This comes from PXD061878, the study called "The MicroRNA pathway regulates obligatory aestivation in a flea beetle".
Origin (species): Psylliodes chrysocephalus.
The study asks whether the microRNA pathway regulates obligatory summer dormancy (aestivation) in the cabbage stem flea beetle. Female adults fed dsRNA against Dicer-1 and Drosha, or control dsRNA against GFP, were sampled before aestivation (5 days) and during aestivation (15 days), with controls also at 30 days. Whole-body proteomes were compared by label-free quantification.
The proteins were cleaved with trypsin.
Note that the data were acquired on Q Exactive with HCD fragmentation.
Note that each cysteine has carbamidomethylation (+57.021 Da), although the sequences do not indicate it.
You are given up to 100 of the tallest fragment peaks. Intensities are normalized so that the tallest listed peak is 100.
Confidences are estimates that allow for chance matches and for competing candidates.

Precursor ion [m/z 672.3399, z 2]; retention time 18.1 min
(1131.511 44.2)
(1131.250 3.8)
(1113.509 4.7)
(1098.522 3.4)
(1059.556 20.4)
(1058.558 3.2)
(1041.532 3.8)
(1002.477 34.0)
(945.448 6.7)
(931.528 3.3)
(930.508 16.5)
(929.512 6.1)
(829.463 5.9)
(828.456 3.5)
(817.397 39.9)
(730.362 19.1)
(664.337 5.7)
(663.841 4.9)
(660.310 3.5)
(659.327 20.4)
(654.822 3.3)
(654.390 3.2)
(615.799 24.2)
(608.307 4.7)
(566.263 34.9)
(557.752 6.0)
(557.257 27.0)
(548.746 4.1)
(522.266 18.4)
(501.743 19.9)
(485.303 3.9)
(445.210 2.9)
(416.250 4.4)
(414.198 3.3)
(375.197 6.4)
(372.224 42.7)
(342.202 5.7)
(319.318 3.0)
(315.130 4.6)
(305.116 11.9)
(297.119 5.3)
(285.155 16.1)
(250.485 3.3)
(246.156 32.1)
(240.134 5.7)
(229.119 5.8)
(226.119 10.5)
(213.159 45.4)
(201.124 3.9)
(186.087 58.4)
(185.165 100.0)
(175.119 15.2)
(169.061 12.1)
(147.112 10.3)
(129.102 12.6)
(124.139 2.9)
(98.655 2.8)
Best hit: LVEGQSAHFEAR - secure, 99%
Modifications: none | Mass error: +1.7 ppm | Explained intensity: 71% | Backbone bonds with an ion: 11 of 11 | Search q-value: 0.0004 | Protein match: Titin (PSYICH_LOCUS13344, A0A9P0D1M7) | Precursor neutral mass: 1342.665 Da
Annotation: a2 = 185.17 | internal GQ = 186.09 | b2 = 213.16 | y10 = 1131.51 | y7 = 817.40 | y10^2+ = 566.26 | y9 = 1002.48 | y2 = 246.16 | y10-H2O^2+ = 557.26 | y11^2+ = 615.80 | y5 = 659.33 | y9^2+ = 501.74 | y6 = 730.36 | y4 = 522.27 | y1 = 175.12 | y8 = 945.45 | y3 = 375.20 | y10-NH3^2+ = 557.75 | internal VE = 229.12 | b3 = 342.20 | internal EGQ-H2O = 297.12 | y10-H2O = 1113.51 | internal EGQ = 315.13 | internal VE-CO = 201.12 | b10 = 1098.52 | internal VEGQ = 414.20